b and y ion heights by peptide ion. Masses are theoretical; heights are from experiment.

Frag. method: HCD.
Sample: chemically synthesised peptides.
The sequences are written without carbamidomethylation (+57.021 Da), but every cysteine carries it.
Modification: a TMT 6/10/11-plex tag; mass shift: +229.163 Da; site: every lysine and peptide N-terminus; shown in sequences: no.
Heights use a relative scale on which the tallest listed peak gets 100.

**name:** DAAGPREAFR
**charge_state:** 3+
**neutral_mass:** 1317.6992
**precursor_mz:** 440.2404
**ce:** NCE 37
175.119/54 = y1
322.187/11 = y2
345.197/43 = b1
393.224/36 = y3
399.227/17 = b6++
416.234/91 = b2
416.725/8 = y7++
452.243/8 = y8++
463.748/32 = b7++
487.271/57 = b3
487.762/100 = y9++
499.267/37 = b8++
522.267/45 = y4
544.293/76 = b4
572.801/18 = b9++

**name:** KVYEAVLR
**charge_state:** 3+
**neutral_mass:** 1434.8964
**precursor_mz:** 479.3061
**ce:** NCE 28
175.119/34 = y1
294.218/14 = b1++
343.752/12 = b2++
425.284/10 = b3++
458.309/13 = y4
489.805/32 = b4++
525.323/61 = b5++
574.858/100 = b6++
587.351/10 = y5
631.400/51 = b7++
750.414/14 = y6
849.483/11 = y7
1049.640/3 = b5
1148.708/3 = b6

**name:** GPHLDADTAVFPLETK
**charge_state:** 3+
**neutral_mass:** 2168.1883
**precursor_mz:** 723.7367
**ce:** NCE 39
261.155/21 = b3++
287.192/5 = b1
317.697/12 = b4++
375.211/70 = b5++
376.276/30 = y1
384.244/4 = b2
408.755/18 = y5++
410.729/35 = b6++
468.243/100 = b7++
477.323/56 = y2
482.289/5 = y6++
518.767/60 = b8++
521.303/33 = b3
554.285/39 = b9++
603.819/4 = b10++
606.366/54 = y3
634.387/12 = b4
719.450/28 = y4
749.414/14 = b5
816.503/67 = y5
820.451/4 = b6
935.478/9 = b7
963.571/12 = y6
1036.526/4 = b8
1062.640/2 = y7
1107.563/9 = b9
1206.632/5 = b10

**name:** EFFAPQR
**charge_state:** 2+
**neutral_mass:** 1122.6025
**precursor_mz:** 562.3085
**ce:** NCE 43
175.119/88 = y1
303.178/4 = y2
359.213/69 = b1
383.206/97 = y6++
400.230/32 = y3
471.267/16 = y4
506.281/91 = b2
618.336/14 = y5
653.350/100 = b3
724.387/58 = b4
765.404/32 = y6

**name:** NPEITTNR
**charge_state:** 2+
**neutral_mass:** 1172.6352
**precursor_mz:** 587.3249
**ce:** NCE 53
175.119/51 = y1
289.162/10 = y2
344.213/100 = b1
390.210/8 = y3
441.266/9 = b2
491.257/8 = y4
570.308/55 = b3
604.341/9 = y5
683.393/5 = b4
733.384/2 = y6
784.440/1 = b5
830.437/4 = y7

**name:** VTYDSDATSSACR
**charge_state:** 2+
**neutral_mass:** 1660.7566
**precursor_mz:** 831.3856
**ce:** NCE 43
175.119/54 = y1
329.239/79 = b1
335.150/13 = y2
406.187/13 = y3
430.286/40 = b2
493.219/15 = y4
580.251/12 = y5
593.350/16 = b3
681.298/9 = y6
708.377/43 = b4
752.336/100 = y7
795.409/8 = b5
867.362/10 = y8
910.436/63 = b6
954.395/53 = y9
981.473/22 = b7
1069.422/9 = y10
1082.520/5 = b8
1232.485/9 = y11
1333.532/13 = y12

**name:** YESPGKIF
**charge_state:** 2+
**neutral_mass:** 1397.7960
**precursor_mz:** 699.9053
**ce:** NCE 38
393.234/52 = b1
522.276/88 = b2
560.824/100 = b6++
609.308/73 = b3
617.366/49 = b7++
636.428/11 = y3
693.450/11 = y4
763.382/4 = b5
790.502/86 = y5
877.534/51 = y6
1006.577/29 = y7

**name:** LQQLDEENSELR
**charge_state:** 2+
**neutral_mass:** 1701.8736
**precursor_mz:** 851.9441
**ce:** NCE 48
175.119/100 = y1
288.203/69 = y2
343.254/76 = b1
417.246/6 = y3
471.313/61 = b2
504.278/10 = y4
599.371/43 = b3
618.321/15 = y5
712.456/9 = b4
747.363/7 = y6
827.482/28 = b5
876.406/17 = y7
956.525/8 = b6
991.433/3 = y8
1085.568/5 = b7
1104.517/2 = y9

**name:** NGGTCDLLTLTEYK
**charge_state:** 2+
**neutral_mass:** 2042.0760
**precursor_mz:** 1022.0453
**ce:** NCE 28
344.213/29 = b1
376.276/48 = y1
401.235/11 = b2
539.339/51 = y2
559.304/11 = b4
668.382/22 = y3
769.429/45 = y4
834.361/100 = b6
882.513/28 = y5
947.445/45 = b7
983.561/47 = y6
1060.529/43 = b8
1096.645/28 = y7
1161.577/29 = b9
1209.729/56 = y8
1274.661/16 = b10
1375.709/12 = b11
1484.787/14 = y10
1504.751/18 = b12
1667.815/10 = b13
1699.877/13 = y13

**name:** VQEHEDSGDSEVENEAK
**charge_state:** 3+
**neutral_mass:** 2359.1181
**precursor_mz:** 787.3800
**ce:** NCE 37
329.239/13 = b1
362.203/40 = b4++
376.276/59 = y1
426.724/36 = b5++
447.313/85 = y2
457.297/22 = b2
484.238/68 = b6++
527.754/27 = b7++
556.265/19 = b8++
576.355/35 = y3
586.340/60 = b3
613.778/100 = b9++
657.294/44 = b10++
690.398/58 = y4
721.815/48 = b11++
723.399/30 = b4
771.349/8 = b12++
819.441/57 = y5
835.871/3 = b13++
852.441/16 = b5
918.509/22 = y6
967.468/14 = b6
1047.552/4 = y7
1054.500/3 = b7
1111.522/3 = b8
1134.584/5 = y8
1226.549/9 = b9
1249.611/1 = y9
1306.632/2 = y10
1313.581/2 = b10
1393.664/1 = y11
1442.623/4 = b11
1508.691/1 = y12

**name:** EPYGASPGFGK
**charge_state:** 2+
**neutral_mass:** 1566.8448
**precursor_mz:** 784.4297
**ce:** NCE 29
359.213/100 = b1
367.724/3 = y5++
376.276/7 = y1
411.240/1 = y6++
433.297/12 = y2
456.266/5 = b2
556.801/2 = y9++
580.366/5 = y3
605.327/37 = y10++
619.329/9 = b3
637.387/5 = y4
676.350/9 = b4
734.440/64 = y5
747.387/16 = b5
821.472/23 = y6
834.419/25 = b6
892.509/5 = y7
949.530/12 = y8
988.494/2 = b8
1112.594/2 = y9
1135.562/2 = b9
1192.584/2 = b10
1209.646/38 = y10

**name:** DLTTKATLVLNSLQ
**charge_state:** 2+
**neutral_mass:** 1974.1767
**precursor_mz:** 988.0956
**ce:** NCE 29
147.076/52 = y1
260.160/33 = y2
345.197/43 = b1
347.193/10 = y3
458.281/14 = b2
461.235/10 = y4
559.329/10 = b3
574.320/14 = y5
595.363/38 = b7++
651.905/76 = b8++
660.377/5 = b4
701.440/100 = b9++
757.982/43 = b10++
815.003/33 = b11++
816.001/86 = y13++
858.519/29 = b12++
915.061/5 = b13++
1017.634/5 = b5
1302.803/5 = b8

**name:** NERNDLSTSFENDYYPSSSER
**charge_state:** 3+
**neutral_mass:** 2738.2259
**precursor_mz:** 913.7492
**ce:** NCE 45
175.119/71 = y1
304.162/7 = y2
315.182/19 = b3++
344.213/20 = b1
372.204/8 = b4++
391.194/9 = y3
429.717/100 = b5++
473.256/24 = b2
478.226/14 = y4
486.259/7 = b6++
529.775/12 = b7++
565.258/21 = y5
580.299/10 = b8++
623.815/14 = b9++
629.357/6 = b3
662.310/81 = y6
697.349/5 = b10++
761.870/10 = b11++
818.892/4 = b12++
825.374/25 = y7
858.427/33 = b5
876.405/15 = b13++
988.437/36 = y8
1058.543/4 = b7
1103.464/7 = y9
1159.590/3 = b8
1217.507/8 = y10
1246.623/3 = b9